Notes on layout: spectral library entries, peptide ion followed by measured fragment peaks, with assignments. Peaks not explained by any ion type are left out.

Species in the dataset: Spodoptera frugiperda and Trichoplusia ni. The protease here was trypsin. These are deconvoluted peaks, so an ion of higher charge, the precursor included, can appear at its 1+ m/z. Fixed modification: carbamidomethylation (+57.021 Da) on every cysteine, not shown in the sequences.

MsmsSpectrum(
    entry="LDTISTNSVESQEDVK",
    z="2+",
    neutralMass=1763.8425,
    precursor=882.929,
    masses=np.array([229.12, 312.15, 330.17, 705.34, 817.37, 834.39, 1020.48, 1134.54, 1235.57, 1322.61]),
    heights=np.array([55, 30, 62, 28, 19, 34, 31, 24, 25, 100]),
    assignment=["b2", "b3-H2O", "b3", "y6", "y7-NH3", "y7", "y9", "y10", "y11", "y12"]
)
Reliability: 0.99

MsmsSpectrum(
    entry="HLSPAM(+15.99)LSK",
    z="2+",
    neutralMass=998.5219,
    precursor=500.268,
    masses=np.array([129.10, 130.09, 147.11, 216.13, 223.16, 234.15, 251.15, 327.16, 338.18, 347.23, 403.16, 491.26, 494.26, 506.27, 516.25, 598.35, 653.31, 662.35, 685.39, 749.39, 844.45, 853.43, 862.47]),
    heights=np.array([19, 11, 17, 3, 78, 21, 88, 11, 12, 11, 9, 14, 5, 16, 5, 16, 18, 26, 75, 100, 4, 4, 56]),
    assignment=["y1-H2O", "y1-NH3", "y1", "y2-H2O", "a2", "y2", "b2", "b6++", "b3", "y3", "int. SPAM(+15.99)", "p-H2O++", "y4", "b5", "int. PAM(+15.99)LS", "y6-CH4SO", "b6", "y6", "y7-CH4SO", "y7", "y8-H2O", "b8", "y8"]
)
Reliability: 0.99

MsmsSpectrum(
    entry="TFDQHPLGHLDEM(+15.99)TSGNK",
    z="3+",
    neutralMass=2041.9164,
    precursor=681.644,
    masses=np.array([120.08, 129.10, 130.09, 147.11, 221.13, 249.12, 364.15, 381.15, 506.26, 517.24, 601.28, 629.27, 653.30, 675.84, 707.84, 767.36, 833.37, 897.37, 946.44, 1010.46, 1033.49, 1204.53, 1350.67, 1414.66, 1730.81, 1794.81]),
    heights=np.array([9, 42, 17, 34, 100, 24, 8, 7, 10, 7, 28, 22, 6, 17, 33, 6, 29, 20, 22, 23, 10, 6, 8, 7, 33, 39]),
    assignment=["immonium F", "y1-H2O", "y1-NH3", "y1", "a2", "b2", "b3", "int. DQH", "y5", "b9++", "a5", "b5", "y6", "y13-CH4SO++", "y13++", "y14-H2O++", "y8-CH4SO", "y8", "y9-CH4SO", "y9", "b9", "y11", "y13-CH4SO", "y13", "y16-CH4SO", "y16"]
)
Reliability: 0.99